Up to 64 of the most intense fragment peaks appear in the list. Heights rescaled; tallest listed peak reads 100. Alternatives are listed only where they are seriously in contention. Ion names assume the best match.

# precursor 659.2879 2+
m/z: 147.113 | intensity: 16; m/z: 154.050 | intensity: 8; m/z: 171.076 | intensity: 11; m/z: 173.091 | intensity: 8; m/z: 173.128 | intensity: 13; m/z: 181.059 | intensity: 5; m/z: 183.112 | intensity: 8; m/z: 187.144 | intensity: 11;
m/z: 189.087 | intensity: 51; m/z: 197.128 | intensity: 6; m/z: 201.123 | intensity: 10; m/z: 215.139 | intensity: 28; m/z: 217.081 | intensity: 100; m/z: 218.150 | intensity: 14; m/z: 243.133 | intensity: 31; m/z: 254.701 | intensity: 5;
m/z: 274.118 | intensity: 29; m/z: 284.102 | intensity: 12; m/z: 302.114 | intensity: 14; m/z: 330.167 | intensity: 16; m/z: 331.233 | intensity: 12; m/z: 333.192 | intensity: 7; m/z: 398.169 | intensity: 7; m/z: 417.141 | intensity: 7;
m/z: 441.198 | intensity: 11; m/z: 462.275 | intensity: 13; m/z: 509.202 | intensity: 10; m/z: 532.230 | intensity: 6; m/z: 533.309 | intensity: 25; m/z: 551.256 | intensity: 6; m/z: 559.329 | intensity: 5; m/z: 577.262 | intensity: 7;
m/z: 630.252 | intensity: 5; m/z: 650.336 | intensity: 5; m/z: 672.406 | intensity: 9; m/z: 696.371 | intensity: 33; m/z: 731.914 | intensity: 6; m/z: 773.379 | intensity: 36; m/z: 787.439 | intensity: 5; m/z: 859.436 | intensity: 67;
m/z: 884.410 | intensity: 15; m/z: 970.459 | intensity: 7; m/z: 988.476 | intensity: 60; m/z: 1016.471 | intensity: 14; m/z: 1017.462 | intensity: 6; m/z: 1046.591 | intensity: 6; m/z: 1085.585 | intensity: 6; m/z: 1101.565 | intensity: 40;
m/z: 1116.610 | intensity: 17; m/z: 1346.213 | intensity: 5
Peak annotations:
147.113 y(1)
333.192 y(2)
577.262 y(4)
773.379 y(6)
1016.471 y(8)
302.114 b(2)
417.141 b(3)
884.410 y(7)-NH3
284.102 b(2)-H2O
274.118 a(2)
Candidates, best first:
1. DWDQPVEDWK - 0.99
Modified residues: none
Theoretical neutral mass: 1316.5673 Da
Mass error: -4.6 ppm
Matched intensity: 18%
Bond coverage: 6 of 9
Precursor neutral mass: 1316.561 Da
Stretches of unproven order: D1-W2, P5-V6, E7-D8
Further peaks fit a co-eluting peptide: SEIEYYAMLAK/2 at m/z 659.32, with b(2) 217.081, y(2) 218.150, b(3) 330.167, y(3) 331.233, y(4) 462.275, y(5) 533.309, y(6) 696.371, y(7) 859.436, y(8) 988.476, y(9) 1101.565

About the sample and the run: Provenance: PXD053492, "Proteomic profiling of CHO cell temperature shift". The biological source of the sample is Cricetulus griseus. The sample was digested using trypsin. Precursors were fragmented using HCD; instrument: Orbitrap Eclipse.